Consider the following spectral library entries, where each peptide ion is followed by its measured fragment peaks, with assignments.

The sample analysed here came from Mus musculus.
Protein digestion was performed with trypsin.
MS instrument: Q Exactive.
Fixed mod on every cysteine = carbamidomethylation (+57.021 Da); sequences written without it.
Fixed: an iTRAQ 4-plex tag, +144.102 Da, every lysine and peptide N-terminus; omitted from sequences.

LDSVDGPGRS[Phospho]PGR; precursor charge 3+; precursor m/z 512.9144
112.09, 244 immonium R-NH3
113.07, 40
127.09, 95 internal GP-CO
129.10, 43
145.11, 203 tag ion
145.11, 64
155.08, 42 internal GP
158.09, 116 y1-NH3
159.11, 65
172.11, 73
175.12, 470 y1
198.14, 57
230.20, 76 a1
244.14, 67
254.12, 42
258.19, 83 b1
289.16, 55
311.18, 55 y3-H2O
312.17, 66 y3-NH3
329.19, 572 y3
346.18, 63
354.70, 49 y7-H3PO4^2+
355.19, 53
365.69, 45
373.22, 202 b2
374.20, 100
374.70, 129
380.20, 46
383.21, 1000 y8-H3PO4^2+
384.21, 43
392.21, 698
398.21, 108 y4-H3PO4
416.23, 69
418.72, 50
424.72, 58
430.73, 49
432.20, 77 y8^2+
432.26, 53 a3
437.23, 135
439.73, 72
442.24, 147 b3-H2O
448.74, 42
454.74, 51
460.25, 176 b3
463.26, 51
463.76, 94
480.26, 137 precursor-H3PO4^3+
486.26, 139
531.33, 51 a4
533.77, 126 y11-H3PO4^2+
541.31, 120 b4-H2O
542.78, 102
555.79, 50 b10-H3PO4^2+
559.32, 65 b4
591.29, 92 y12-H3PO4^2+
594.31, 91
600.29, 65
609.31, 58
612.32, 51
647.83, 107
656.83, 89
674.35, 296 b5
731.37, 69 b6
748.38, 50
ID confidence: 0.99

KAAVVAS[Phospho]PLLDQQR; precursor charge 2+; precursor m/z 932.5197
112.09, 96 immonium R-NH3
118.11, 31
125.15, 34
145.11, 126 tag ion
158.09, 106 y1-NH3
175.12, 411 y1
197.36, 32
227.28, 33
228.18, 35
238.12, 35
239.16, 125
271.12, 264
286.15, 36 y2-NH3
303.18, 112 y2
307.12, 220
380.16, 97
396.20, 42
413.23, 191 y3-H2O
414.21, 123 y3-NH3
416.30, 36
417.30, 164 b1
431.24, 1000 y3
439.26, 37 internal PLLD
449.29, 43 b7-H3PO4^2+
460.35, 46 a2
483.82, 56
488.34, 262 b2
497.82, 43 b8-H3PO4^2+
511.23, 51
531.39, 49 a3
546.26, 165 y4
554.36, 41 b9-H3PO4^2+
559.38, 819 b3
630.45, 284 a4
656.44, 50
657.45, 58
658.45, 911 b4
659.35, 116 y5
729.52, 55 a5
757.52, 477 b5
828.55, 57 b6
851.47, 50 y7-H2O
852.46, 44 y7-NH3
869.48, 813 y7
883.53, 442 precursor-H3PO4^2+
884.03, 657 precursor-H3PO4^2+ isotope
892.53, 190
893.04, 277
897.58, 278 b7-H3PO4
938.50, 145 y8-H3PO4
956.51, 46
1009.54, 356 y9-H3PO4
1107.70, 48
1108.61, 283 y10-H3PO4
1126.62, 58
1207.68, 149 y11-H3PO4
1278.71, 153 y12-H3PO4
1296.72, 40
1335.82, 113 b11-H3PO4
1349.75, 325 y13-H3PO4
1367.76, 42
1621.95, 241
1622.95, 379
1650.93, 49
ID confidence: 0.99